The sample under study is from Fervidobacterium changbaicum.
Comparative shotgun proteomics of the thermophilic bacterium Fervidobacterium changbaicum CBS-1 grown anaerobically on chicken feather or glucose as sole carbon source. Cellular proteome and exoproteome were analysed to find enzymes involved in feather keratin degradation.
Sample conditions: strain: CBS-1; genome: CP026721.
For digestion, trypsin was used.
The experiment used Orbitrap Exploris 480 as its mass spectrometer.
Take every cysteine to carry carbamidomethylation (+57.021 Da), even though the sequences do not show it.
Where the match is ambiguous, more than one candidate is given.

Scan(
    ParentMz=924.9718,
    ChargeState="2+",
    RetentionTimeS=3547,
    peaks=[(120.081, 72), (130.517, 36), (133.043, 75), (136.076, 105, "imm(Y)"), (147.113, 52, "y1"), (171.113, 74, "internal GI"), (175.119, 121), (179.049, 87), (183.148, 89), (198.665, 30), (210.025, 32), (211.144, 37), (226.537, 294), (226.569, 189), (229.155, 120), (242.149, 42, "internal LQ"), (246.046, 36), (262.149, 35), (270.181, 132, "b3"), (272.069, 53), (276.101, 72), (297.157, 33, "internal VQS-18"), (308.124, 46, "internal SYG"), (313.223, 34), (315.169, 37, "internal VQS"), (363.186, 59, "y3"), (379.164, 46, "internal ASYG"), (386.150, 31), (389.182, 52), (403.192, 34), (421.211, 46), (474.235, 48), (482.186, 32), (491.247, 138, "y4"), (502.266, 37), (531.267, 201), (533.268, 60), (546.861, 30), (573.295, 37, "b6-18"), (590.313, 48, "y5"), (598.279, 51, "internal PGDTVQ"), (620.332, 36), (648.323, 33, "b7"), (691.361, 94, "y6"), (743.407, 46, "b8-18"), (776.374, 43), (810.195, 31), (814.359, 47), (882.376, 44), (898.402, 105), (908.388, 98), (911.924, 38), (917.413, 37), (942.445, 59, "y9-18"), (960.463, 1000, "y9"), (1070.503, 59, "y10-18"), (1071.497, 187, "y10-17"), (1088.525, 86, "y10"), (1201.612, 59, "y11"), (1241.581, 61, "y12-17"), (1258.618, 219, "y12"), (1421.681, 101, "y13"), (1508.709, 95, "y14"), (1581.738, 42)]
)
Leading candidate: VGIASYGLQPGDTVQSEK
Certainty: 0.99
PTMs: none | Calculated monoisotopic mass: 1847.9265 Da | Bond coverage: 12 of 17 | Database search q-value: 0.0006 | Source protein: Alanine racemase (alr, A0ABX5QS59) | Observed mass: 1847.929 Da | Order not fixed by the main ion series: V1-I3, P10-D12, S16-E17